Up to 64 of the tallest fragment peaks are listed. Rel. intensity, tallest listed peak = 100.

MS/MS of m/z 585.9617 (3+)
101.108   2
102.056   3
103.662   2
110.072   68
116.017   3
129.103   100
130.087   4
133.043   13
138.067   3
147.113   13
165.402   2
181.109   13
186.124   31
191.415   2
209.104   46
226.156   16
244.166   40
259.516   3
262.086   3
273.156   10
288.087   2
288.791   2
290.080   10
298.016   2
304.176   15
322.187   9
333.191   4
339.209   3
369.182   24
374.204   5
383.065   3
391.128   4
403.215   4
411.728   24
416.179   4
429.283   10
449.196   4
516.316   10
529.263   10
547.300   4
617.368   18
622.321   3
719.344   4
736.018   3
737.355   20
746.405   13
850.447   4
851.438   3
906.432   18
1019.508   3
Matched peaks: K immonium = 101.108, E immonium = 102.056, H immonium = 110.072, y1-H2O = 129.103, y1-NH3 = 130.087, C(cam) immonium = 133.043, y1 = 147.113, a2 = 181.109, int(GK) = 186.124, b2 = 209.104, y2-H2O = 226.156, y2 = 244.166, int(C(cam)E-CO) = 262.086, int(SGK) = 273.156, int(C(cam)E) = 290.080, b3-H2O = 304.176, b3 = 322.187, b7^2+ = 369.182, int(TSGK) = 374.204, int(C(cam)ET) = 391.128, int(KN(deam)GD) = 416.179, y4 = 429.283, y5 = 516.316, b5-H2O = 547.300, y6 = 617.368, b6 = 622.321, b7-H2O = 719.344, b7 = 737.355, y7 = 746.405, b8 = 850.447, y8 = 906.432, y9 = 1019.508
Leading candidate: HALKN(deam)GDIC(cam)ETSGKPK (99%)
Formula: C73H122N22O26S | Protein: Survival motor neuron protein (SMN1, Q16637) | Order not fixed by the main ion series: H1-A2, K4-G6, G13-K14

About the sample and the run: The sample analysed here came from Homo sapiens. Shotgun proteomics response profiling was used to study the mechanisms of action of arsenic trioxide and four anticancer metallodrugs in the colon carcinoma cell lines HCT116 and SW480. This dataset holds the cytoplasmic proteome of untreated HCT116 cells, as three biological replicates each injected twice. Cytoplasmic protein fraction of HCT116 cells; shotgun proteomics (LC-MS/MS) on a Q Exactive. The sample: strain: HCT116; material: cultured cells; extract: cytoplasmic fraction; treatment: untreated; method: shotgun LC-MS/MS, Q Exactive. Protein digestion was performed with trypsin. Ions fragmented via HCD.